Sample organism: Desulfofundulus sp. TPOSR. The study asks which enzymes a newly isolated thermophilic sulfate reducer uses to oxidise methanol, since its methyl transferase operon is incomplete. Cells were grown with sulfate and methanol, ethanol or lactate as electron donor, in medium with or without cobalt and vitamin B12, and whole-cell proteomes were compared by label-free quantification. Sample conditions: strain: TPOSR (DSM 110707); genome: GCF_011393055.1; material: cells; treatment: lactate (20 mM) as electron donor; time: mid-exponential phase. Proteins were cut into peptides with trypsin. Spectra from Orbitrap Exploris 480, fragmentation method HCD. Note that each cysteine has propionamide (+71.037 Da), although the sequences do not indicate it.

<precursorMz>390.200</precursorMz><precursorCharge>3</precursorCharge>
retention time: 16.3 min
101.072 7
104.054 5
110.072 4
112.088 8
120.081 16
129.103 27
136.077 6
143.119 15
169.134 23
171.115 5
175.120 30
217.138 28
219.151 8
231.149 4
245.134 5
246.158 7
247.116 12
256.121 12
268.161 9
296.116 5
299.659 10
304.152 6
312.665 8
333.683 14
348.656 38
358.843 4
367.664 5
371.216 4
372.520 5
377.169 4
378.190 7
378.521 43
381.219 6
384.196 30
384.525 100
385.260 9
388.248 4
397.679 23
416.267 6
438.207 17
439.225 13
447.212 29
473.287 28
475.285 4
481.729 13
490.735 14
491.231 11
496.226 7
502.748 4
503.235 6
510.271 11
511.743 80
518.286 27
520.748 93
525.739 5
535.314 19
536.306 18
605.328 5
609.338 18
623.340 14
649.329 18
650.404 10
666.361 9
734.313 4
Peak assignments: immonium R-17 (112.088), immonium F (120.081), int. GL-28 (143.119), int. GL (171.115), y1 (175.120), y2 (246.158), b6(2+) (348.656), b7(2+) (377.169), p-18(3+) (384.196), p-17(3+) (384.525), y8(2+) (397.679), y4 (416.267), y9-18(2+) (438.207), y9(2+) (447.212), y5 (473.287), y10-18(2+) (511.743), y10(2+) (520.748)
What it could be:
  KFVPADGGLAR with a calcium ion in place of two protons (+37.947 Da); the site is not settled: 90%